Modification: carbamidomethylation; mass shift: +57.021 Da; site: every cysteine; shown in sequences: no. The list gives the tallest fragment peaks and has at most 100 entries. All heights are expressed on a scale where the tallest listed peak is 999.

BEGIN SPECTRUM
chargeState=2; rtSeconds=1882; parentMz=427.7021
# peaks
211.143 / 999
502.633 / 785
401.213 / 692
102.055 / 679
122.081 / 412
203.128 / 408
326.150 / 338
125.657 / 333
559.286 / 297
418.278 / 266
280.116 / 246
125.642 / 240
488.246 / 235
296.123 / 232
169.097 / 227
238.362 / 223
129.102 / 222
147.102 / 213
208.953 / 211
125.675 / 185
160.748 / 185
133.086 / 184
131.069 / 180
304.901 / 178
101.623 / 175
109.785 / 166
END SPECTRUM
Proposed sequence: (pyro)-QSPASPER - 0.90
Calculated mass: 853.3930 Da
Bonds covered: 3 of 7
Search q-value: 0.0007
From protein: Keratin, type I cytoskeletal 13 (KRT13, P13646)
Location: 143-150
Organism: Homo sapiens
Precursor neutral mass: 853.390 Da
Residues whose order the peaks leave open: Q1-P3, P6-R8
Peak identities:
- 401.213: y3
- 102.055: imm. E
- 559.286: y5
- 488.246: y4
- 296.123: b3

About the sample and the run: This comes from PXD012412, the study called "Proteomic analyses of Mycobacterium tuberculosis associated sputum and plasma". The study's record names Mycobacterium tuberculosis and Homo sapiens. The sample: extract: FASP tryptic digest. The protease used was trypsin. Spectra from Q Exactive, fragmentation method HCD.